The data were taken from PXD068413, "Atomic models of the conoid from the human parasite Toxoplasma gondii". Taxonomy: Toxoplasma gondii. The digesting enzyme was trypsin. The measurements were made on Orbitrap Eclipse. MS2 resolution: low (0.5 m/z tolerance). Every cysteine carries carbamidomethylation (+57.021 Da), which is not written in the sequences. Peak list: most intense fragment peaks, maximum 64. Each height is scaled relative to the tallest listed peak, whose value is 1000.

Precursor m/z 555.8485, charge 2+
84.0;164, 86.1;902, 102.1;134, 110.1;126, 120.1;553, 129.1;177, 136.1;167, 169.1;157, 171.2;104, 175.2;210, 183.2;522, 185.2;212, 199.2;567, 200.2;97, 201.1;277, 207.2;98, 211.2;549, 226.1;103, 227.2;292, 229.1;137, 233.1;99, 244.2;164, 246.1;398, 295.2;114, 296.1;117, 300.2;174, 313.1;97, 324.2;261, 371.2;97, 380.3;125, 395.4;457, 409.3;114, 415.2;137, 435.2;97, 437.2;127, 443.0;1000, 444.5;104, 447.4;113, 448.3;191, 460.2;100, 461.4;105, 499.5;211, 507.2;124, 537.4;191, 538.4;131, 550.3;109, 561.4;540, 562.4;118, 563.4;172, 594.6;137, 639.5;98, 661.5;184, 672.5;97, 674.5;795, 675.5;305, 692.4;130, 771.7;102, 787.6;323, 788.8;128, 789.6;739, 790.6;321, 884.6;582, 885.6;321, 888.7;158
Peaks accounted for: y1 175.2, a2 199.2, b2 227.2, y2-17 229.1, y2 246.1, b3 324.2, a4 409.3, b4 437.2, y8(2+) 443.0, y4 448.3, y9(2+) 499.5, y5 561.4, y5 isotope 562.4, y6 674.5, y6 isotope 675.5, y7 787.6, y7 isotope 788.8, y8 884.6, y8 isotope 885.6
Call: LLPLLLSDAR
Estimated probability: 99%
PTMs: none
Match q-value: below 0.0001
Order not shown by the fragments: S7-D8